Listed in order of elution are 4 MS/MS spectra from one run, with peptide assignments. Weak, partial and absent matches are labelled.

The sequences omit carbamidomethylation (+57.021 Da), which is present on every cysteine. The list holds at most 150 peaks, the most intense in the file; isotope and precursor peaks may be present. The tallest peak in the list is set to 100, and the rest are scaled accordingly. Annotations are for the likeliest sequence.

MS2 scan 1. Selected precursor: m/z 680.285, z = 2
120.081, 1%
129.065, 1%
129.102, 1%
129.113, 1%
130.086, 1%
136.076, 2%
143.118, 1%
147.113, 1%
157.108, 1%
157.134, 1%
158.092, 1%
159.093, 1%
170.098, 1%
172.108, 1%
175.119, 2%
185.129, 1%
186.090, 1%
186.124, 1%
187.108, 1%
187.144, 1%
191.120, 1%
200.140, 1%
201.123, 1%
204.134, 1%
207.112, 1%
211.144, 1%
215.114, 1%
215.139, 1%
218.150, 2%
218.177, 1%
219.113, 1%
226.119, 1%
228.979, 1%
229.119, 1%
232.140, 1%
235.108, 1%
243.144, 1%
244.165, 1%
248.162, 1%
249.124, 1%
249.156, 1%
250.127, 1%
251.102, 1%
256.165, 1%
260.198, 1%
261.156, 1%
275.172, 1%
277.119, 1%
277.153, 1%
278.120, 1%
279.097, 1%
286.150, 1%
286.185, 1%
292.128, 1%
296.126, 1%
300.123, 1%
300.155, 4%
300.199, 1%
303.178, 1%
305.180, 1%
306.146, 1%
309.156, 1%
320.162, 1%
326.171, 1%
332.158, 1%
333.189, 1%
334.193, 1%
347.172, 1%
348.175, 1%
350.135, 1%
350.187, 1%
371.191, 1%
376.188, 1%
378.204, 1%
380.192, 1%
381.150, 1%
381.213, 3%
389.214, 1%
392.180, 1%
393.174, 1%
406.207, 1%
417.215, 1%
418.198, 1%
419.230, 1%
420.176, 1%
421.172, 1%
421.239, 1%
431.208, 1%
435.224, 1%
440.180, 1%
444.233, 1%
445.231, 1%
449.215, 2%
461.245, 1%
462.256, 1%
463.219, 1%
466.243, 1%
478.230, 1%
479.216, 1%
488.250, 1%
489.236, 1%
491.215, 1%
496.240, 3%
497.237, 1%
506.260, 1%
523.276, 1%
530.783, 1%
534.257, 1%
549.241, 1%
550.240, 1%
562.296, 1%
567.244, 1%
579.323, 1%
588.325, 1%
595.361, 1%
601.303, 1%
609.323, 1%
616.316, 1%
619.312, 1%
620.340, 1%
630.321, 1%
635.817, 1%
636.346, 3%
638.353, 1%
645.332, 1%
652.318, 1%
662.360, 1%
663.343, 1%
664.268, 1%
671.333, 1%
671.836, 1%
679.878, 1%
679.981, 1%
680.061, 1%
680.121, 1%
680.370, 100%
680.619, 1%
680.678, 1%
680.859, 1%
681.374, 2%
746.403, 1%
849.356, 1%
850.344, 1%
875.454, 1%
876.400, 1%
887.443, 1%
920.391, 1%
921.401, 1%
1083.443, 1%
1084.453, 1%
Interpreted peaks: 147.113 y1 +K, 204.134 y2 +G, 275.172 y3 +A, 389.214 y4 +N, 549.241 y5 +C, 664.268 y6 +N[Deamidated], 849.356 y8 +GQ, 920.391 y9 +A, 1083.443 y10 +Y, 277.119 b2 +FE, 440.180 b3 +Y, 129.102 y1-H2O, 130.086 y1-NH3, 186.124 y2-H2O, 187.108 y2-NH3, 249.124 a2, 120.081 imm. F, 136.076 imm. Y, 250.127 a2 13C, 278.120 b2 13C, 550.240 y5 13C, 921.401 y9 13C, 1084.453 y10 13C
Plausible peptides:
#1 FEYAGQN[Deamidated]CNAGK, probability 85%
Calculated mass: 1358.5561 Da
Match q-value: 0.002
Measured neutral mass: 1358.555 Da

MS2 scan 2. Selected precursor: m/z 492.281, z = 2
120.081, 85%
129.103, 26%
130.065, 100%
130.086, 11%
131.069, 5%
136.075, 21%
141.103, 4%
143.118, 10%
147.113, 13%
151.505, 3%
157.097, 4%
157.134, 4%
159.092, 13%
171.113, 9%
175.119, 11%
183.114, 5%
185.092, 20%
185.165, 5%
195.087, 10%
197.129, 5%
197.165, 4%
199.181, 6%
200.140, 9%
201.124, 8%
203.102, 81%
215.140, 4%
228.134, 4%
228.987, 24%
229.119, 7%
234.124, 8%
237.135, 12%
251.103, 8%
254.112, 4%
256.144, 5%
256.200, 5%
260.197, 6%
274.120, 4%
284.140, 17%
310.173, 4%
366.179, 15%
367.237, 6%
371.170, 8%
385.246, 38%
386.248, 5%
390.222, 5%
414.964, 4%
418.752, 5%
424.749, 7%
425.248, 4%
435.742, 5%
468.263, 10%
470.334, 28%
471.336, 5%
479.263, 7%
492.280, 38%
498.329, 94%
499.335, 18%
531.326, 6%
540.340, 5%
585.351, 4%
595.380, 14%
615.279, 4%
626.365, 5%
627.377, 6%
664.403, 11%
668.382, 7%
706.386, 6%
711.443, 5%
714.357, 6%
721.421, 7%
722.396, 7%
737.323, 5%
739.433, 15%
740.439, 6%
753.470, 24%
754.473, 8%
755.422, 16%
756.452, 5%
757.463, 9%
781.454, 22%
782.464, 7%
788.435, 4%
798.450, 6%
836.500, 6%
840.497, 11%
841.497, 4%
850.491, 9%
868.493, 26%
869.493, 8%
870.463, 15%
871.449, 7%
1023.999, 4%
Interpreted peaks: 203.102 y2 +SP, 256.200 b2 +K[Methyl]L, 385.246 b3 +E, 498.329 b4 +I, 595.380 b5 +P, 781.454 b6 +W, 868.493 b7 +S, 185.092 y2-H2O, 371.170 y3-H2O, 367.237 b3-H2O, 850.491 b7-H2O, 470.334 a4, 753.470 a6, 840.497 a7, 492.280 precursor++, 159.092 imm. W, 386.248 b3 13C, 471.336 a4 13C, 499.335 b4 13C, 754.473 a6 13C, 782.464 b6 13C, 841.497 a7 13C, 869.493 b7 13C
Plausible peptides:
#1 K[Methyl]LEIPWSP, probability 80%
#2 KLE[Methyl]IPWSP, probability 10%
The site of the modification is ambiguous.
Measured neutral mass: 982.547 Da

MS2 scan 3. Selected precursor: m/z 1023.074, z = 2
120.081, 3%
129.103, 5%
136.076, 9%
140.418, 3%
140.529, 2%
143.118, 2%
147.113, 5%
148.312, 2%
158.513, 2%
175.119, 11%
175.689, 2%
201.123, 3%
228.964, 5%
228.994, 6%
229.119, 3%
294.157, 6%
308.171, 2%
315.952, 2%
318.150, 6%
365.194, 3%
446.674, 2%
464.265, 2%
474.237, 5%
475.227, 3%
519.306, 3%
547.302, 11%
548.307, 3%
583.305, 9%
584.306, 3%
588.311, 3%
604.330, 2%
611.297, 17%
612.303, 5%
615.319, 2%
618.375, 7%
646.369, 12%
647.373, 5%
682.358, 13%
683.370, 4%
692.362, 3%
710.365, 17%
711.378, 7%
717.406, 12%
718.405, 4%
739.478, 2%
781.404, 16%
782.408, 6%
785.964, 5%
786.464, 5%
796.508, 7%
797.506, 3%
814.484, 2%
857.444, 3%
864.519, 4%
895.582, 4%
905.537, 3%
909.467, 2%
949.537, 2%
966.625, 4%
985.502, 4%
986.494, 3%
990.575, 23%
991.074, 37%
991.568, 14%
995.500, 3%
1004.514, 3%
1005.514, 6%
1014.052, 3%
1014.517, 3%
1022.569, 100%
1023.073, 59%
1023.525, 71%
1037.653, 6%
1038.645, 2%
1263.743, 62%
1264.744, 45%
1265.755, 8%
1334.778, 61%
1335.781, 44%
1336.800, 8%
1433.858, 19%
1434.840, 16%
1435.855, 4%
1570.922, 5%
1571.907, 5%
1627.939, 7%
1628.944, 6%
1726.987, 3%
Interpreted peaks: 175.119 y1 +R, 739.478 y7, 796.508 y8 +G, 895.582 y9 +V, 966.625 y10 +A, 1037.653 y11 +A, 1263.743 y13 +PE, 1334.778 y14 +A, 1433.858 y15 +V, 1570.922 y16 +H, 785.964 y16++, 1627.939 y17 +G, 814.484 y17++, 1726.987 y18 +V, 318.150 b3 +GLM[Oxidation], 474.237 b5 +VG, 611.297 b6 +H, 710.365 b7 +V, 781.404 b8 +A, 547.302 b6-CH4SO, 646.369 b7-CH4SO, 692.362 b7-H2O, 717.406 b8-CH4SO, 143.118 a2, 583.305 a6, 990.575 precursor-CH4SO++, 1014.052 precursor-NH3++, 294.157 internal VGH, 308.171 internal HVA, 365.194 internal GHVA, 548.307 b6-CH4SO 13C, 584.306 a6 13C, 612.303 b6 13C, 647.373 b7-CH4SO 13C, 718.405 b8-CH4SO 13C, 782.408 b8 13C, 786.464 y16++ 13C, 797.506 y8 13C, 991.074 precursor-CH4SO++ 13C, 991.568 precursor-CH4SO++ 13C2, 1264.744 y13 13C, 1265.755 y13 13C2, 1335.781 y14 13C, 1628.944 y17 13C
Plausible peptides:
#1 GLM[Oxidation]VGHVAPEAAVGGPIALIR isolated at M+1, probability 99%
Calculated mass: 2043.1299 Da
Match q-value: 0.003
Measured neutral mass: 2044.133 Da (M+1 peak)

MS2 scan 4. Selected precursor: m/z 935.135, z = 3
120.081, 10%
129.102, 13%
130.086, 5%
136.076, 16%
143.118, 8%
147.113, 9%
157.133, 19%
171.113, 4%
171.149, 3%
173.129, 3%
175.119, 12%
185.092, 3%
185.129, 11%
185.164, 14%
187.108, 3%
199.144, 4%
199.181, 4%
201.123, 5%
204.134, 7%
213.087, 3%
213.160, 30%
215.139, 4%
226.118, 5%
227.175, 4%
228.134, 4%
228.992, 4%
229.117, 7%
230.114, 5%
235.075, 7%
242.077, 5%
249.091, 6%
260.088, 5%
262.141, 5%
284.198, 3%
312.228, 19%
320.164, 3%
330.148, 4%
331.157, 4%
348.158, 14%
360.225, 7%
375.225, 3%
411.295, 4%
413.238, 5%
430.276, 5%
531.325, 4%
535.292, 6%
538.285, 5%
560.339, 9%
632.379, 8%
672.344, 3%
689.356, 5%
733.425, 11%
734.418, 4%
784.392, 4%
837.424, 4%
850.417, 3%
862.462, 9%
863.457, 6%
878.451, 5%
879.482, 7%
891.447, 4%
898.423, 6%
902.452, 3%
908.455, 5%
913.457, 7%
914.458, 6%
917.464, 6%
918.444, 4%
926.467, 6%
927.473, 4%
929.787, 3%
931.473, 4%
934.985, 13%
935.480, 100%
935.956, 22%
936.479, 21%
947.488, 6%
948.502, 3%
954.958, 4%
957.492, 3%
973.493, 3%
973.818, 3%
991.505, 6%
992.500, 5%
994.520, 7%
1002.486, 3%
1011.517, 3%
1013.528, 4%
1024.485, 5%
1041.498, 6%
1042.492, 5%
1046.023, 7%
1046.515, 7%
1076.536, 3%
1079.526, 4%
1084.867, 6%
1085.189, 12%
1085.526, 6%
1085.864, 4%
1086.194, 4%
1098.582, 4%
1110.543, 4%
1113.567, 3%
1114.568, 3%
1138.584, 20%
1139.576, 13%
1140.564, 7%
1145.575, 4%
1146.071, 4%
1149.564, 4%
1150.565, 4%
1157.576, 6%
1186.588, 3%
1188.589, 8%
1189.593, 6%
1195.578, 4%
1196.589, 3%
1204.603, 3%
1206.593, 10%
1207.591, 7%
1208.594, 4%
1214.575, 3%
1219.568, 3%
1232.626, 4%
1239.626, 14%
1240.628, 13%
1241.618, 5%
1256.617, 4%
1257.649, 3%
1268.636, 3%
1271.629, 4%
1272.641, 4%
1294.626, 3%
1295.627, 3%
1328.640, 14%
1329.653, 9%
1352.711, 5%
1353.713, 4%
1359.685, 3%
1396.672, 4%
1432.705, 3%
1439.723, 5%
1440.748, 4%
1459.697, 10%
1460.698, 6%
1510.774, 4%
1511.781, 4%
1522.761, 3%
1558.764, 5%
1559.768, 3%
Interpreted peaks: 147.113 y1 +K, 262.141 y2 +D, 375.225 y3 +L, 538.285 y4 +Y, 1138.584 y9, 235.075 b2 +M[Oxidation]S, 348.158 b3 +I, 1195.578 b10, 1294.626 b11 +V, 1214.575 b20++, 1328.640 b22++ +LD, 129.102 y1-H2O, 130.086 y1-NH3, 330.148 b3-H2O, 320.164 a3, 120.081 imm. F, 136.076 imm. Y, 1196.589 b10 13C, 1295.627 b11 13C
Plausible peptides:
#1 M[Oxidation]SILFENKDTVLQ[Deamidated]QIQEMVYLDK isolated at M+1, probability 45%
#2 M[Oxidation]SILFENKDTVLQQ[Deamidated]IQEMVYLDK isolated at M+1, probability 30%
Measured neutral mass: 2802.383 Da (M+1 peak)

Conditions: Sample conditions: organism: Metallosphaera javensis and Candidatus Micrarchaeota ARM-1; material: whole cells; treatment: co-culture with symbiont ARM-1. Digestion enzyme: trypsin. Instrument: Orbitrap Exploris 480 (fragmentation by HCD).